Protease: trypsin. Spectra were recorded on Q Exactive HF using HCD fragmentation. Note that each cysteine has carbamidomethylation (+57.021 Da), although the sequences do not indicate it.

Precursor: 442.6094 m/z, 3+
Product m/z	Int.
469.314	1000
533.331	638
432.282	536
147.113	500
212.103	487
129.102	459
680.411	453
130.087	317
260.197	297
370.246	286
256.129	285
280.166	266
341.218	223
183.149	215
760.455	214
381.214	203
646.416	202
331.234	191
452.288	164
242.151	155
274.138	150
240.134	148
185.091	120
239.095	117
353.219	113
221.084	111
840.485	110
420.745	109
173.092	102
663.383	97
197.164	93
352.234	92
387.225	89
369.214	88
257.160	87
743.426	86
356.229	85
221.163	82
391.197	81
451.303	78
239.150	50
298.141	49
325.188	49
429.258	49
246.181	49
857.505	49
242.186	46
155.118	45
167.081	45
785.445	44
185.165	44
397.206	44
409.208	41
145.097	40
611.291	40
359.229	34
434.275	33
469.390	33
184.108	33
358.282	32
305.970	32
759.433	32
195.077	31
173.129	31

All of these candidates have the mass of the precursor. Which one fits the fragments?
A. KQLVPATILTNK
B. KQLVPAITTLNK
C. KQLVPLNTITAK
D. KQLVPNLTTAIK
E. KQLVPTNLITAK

D: KQLVPNLTTAIK.

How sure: high
Marked peaks:
- 129.102: y1-18
- 130.087: y1-17
- 145.097: int TA-28
- 147.113: y1
- 173.092: int TA
- 184.108: int PN-28
- 212.103: int PN
- 239.150: b2-18
- 240.134: b2-17
- 242.151: int QL
- 242.186: y2-18
- 256.129: int TTA-18
- 257.160: b2
- 260.197: y2
- 274.138: int TTA
- 325.188: int PNL
- 331.234: y3
- 341.218: int QLV
- 352.234: b3-18
- 353.219: b3-17
- 370.246: b3
- 387.225: int LTTA
- 420.745: y8-17^2
- 429.258: y8^2
- 432.282: y4
- 451.303: b4-18
- 452.288: b4-17
- 469.314: b4
- 533.331: y5
- 646.416: y6
- 663.383: b6-17
- 680.411: b6
- 743.426: y7-17
- 760.455: y7
- 840.485: y8-17
- 857.505: y8